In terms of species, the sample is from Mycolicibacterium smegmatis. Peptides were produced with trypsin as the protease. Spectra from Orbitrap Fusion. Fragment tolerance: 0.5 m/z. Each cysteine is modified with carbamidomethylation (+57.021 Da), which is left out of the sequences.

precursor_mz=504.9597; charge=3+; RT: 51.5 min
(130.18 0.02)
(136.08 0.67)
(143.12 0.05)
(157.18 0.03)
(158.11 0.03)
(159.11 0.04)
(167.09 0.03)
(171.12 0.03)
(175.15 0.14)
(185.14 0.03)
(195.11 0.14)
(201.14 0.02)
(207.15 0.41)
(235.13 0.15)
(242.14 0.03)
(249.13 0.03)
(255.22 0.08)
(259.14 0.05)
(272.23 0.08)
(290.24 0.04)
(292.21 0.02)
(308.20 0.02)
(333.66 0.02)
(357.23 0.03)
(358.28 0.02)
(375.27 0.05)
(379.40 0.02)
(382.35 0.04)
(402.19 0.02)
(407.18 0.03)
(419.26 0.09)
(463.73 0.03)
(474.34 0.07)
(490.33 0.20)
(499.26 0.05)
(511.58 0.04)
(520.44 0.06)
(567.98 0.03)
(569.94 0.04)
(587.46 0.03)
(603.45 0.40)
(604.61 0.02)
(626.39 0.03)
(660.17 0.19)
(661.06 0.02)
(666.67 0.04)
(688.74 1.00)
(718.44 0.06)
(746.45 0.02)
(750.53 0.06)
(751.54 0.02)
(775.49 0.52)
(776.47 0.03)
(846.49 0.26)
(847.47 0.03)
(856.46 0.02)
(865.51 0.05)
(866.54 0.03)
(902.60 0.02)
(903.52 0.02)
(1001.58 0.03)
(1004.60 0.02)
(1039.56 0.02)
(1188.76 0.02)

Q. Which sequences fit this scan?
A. HGIALRDYLVVTR
Confidence: 99%

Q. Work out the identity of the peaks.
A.
ion	m/z
imm. Y	136.08
y1-H2O	157.18
y1-NH3	158.11
a2	167.09
y1	175.15
b2	195.11
b7 3+	255.22
y2-NH3	259.14
b3-H2O	290.24
b3	308.20
y3-H2O	357.23
y3	375.27
b7 2+	382.35
b8 2+	463.73
b9 2+	520.44
y9 2+	567.98
b10 2+	569.94
y5	587.46
y10 2+	603.45
y11 2+	660.17
y12 2+	688.74
y6	750.53
y6 13C	751.54
y7	865.51
y7 13C	866.54
y8-NH3	1004.60
b9	1039.56

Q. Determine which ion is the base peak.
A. Ion y12 2+ is the peak at m/z 688.74: the last 12 residues (GIALRDYLVVTR), charge 2+.